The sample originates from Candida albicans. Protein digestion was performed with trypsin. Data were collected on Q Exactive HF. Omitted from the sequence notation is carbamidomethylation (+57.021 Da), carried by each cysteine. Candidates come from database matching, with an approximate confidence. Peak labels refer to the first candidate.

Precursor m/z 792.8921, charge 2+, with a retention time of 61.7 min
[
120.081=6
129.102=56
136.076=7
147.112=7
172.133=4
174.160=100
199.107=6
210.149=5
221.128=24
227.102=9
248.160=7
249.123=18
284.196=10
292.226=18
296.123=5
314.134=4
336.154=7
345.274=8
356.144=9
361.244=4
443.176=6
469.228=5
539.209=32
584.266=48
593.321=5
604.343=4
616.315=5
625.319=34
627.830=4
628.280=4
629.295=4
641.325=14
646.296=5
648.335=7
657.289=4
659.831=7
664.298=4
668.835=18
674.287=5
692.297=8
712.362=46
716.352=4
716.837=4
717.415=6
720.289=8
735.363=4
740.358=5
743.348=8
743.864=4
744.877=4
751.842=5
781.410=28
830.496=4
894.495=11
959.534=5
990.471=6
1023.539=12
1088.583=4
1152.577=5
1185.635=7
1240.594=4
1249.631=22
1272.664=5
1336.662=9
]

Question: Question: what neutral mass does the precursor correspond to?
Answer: The calculation (m/z − 1.00728) × 2 returns 1583.770 Da.

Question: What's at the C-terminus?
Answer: The residue is lysine (K).

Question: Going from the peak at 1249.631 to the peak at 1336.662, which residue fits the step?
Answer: The difference is 87.031, which corresponds to serine (S), residue mass 87.032.

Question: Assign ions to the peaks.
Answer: 147.112 y1, 248.160 y2, 361.244 y3, 781.410 y7, 894.495 y8, 1023.539 y9, 1152.577 y10, 1249.631 y11, 625.319 y11^2, 1336.662 y12, 668.835 y12^2, 249.123 b2, 336.154 b3, 129.102 y1-H2O, 717.415 y7-CH4SO, 830.496 y8-CH4SO, 959.534 y9-CH4SO, 1088.583 y10-CH4SO, 1185.635 y11-CH4SO, 593.321 y11-CH4SO^2, 616.315 y11-H2O^2, 1272.664 y12-CH4SO, 659.831 y12-H2O^2, 221.128 a2, 296.123 internal-SPE-H2O, 314.134 internal-SPE, 356.144 internal-PEE, 443.176 internal-SPEE, 469.228 internal-PEEI, 120.081 Imm-F

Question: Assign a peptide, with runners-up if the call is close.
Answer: TFSPEEISSM[Oxidation]VLTK
Estimated confidence: 99%

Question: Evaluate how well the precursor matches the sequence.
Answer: The calculated value is m/z 792.8949, and the resulting error is -3.5 ppm.